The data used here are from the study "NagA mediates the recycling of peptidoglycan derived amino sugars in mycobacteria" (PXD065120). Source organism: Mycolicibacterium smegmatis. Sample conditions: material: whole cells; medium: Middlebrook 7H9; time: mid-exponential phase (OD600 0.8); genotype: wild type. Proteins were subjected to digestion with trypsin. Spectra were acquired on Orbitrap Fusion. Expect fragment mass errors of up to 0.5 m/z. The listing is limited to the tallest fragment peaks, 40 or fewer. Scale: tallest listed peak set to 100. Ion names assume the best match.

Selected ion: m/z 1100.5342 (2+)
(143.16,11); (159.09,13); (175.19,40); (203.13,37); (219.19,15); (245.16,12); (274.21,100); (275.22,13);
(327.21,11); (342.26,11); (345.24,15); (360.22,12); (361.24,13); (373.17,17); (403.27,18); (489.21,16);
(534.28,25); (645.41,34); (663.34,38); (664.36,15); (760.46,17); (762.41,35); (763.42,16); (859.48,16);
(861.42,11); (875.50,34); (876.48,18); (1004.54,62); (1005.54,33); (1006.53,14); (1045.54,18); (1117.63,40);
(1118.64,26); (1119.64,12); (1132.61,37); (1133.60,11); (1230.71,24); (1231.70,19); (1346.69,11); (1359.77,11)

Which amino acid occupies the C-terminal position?
R (arginine).

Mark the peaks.
175.19 y1 | 361.24 y2 | 645.41 y5 | 760.46 y6 | 859.48 y7 | 1045.54 y8 | 1132.61 y9 | 1346.69 y11 | 219.19 b2 | 159.09 imm W | 1133.60 y9 iso1

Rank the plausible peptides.
1) FAFNSWTTLSWVDANVWR (0.99)

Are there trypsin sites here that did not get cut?
It has none.

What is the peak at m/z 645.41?
The annotation at m/z 645.41 is y5, which stands for the last 5 residues (ANVWR), charge 1+.

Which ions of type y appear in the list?
y1, y2, y5, y6, y7, y8, y9 and y11.